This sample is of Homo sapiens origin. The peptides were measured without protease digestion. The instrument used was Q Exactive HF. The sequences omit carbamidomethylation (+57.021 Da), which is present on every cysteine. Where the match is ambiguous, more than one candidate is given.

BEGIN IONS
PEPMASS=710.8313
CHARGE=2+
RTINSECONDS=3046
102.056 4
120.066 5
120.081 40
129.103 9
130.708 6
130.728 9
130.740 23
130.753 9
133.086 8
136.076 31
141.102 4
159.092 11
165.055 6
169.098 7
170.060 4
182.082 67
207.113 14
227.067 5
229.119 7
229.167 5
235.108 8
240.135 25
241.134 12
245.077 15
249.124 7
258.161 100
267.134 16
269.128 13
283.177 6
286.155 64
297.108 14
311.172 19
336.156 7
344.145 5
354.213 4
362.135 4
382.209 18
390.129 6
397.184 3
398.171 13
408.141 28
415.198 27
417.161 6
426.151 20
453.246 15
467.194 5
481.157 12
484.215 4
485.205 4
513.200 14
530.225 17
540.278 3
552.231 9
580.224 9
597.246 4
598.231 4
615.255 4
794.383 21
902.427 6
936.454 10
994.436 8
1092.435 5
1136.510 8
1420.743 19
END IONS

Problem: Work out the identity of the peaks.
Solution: y1-H2O = 102.056; y1 = 120.066; imm. F = 120.081; b3 = 240.135; y2-H2O = 249.124; y2 = 267.134; a4 = 283.177; b4 = 311.172; y3-H2O = 336.156; a5 = 354.213; b5 = 382.209; GPNQ internal = 397.184; b6 = 453.246; y4-H2O = 467.194; y4 = 485.205; b7 = 540.278; b11 = 936.454; b13-H2O = 1136.510

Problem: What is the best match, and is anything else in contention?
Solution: AAPAAASGPNQMSFT 99%

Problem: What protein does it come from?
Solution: ATP synthase F(1) complex subunit delta, mitochondrial (ATP5F1D, P30049), residues 27 to 41.

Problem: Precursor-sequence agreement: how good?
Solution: +2.0 ppm, based on a calculated m/z of 710.8299.

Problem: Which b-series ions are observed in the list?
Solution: b3, b4, b5, b6, b7 and b11.

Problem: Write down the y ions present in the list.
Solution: y1, y2 and y4.